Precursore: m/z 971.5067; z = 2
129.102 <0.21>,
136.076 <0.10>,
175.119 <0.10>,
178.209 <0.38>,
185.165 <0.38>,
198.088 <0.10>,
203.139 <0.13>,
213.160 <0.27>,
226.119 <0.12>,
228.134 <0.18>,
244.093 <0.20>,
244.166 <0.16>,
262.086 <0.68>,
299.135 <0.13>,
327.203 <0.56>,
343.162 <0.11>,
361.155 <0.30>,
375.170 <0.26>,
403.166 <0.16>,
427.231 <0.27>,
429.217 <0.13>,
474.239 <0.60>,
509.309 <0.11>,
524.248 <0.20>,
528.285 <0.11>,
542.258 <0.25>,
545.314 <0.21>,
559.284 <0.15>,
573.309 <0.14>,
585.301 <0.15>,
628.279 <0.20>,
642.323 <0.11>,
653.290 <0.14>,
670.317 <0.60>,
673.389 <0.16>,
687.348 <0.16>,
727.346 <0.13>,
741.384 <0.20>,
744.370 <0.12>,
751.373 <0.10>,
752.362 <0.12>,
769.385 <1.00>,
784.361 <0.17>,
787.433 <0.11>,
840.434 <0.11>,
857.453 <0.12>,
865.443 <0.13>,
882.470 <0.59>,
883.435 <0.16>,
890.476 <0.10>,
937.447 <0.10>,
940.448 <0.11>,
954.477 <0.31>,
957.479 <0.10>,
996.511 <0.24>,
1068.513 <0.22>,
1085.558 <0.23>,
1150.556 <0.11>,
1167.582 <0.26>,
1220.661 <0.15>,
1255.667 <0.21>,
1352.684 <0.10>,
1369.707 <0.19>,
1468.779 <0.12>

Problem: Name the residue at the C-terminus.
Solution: That is alanine (A).

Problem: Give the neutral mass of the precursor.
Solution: Result 1940.999 Da; calc: (m/z − 1.00728) × 2.

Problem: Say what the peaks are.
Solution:
185.17 → a2
203.14 → y2
213.16 → b2
299.14 → internal-NPS
327.20 → b3
343.16 → internal-DQV
361.16 → internal-NM(ox)V
375.17 → internal-LNM(ox)
427.23 → internal-PSNK
474.24 → b4
509.31 → b5-CH4SO
542.26 → internal-PSNKD
545.31 → a5
573.31 → b5
670.32 → b6-NH3
673.39 → y6
687.35 → b6
727.35 → b7-NH3
744.37 → b7
787.43 → y7
840.43 → b8-NH3
857.45 → b8
954.48 → b9-NH3
1085.56 → y10
1255.67 → y12
1352.68 → y13-NH3
1369.71 → y13
1468.78 → y14

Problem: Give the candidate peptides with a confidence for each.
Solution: VLNM(ox)VNGLNPSNKDQVLA
P(correct): 0.99

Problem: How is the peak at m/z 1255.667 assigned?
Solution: What appears at m/z 1255.667 is y12, namely the last 12 residues (GLNPSNKDQVLA), charge 1+.

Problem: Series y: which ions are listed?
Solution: y2, y6, y7, y10, y12, y13 and y14.

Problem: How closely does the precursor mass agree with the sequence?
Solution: Referenced to the computed m/z of 971.5068, the error is -0.1 ppm.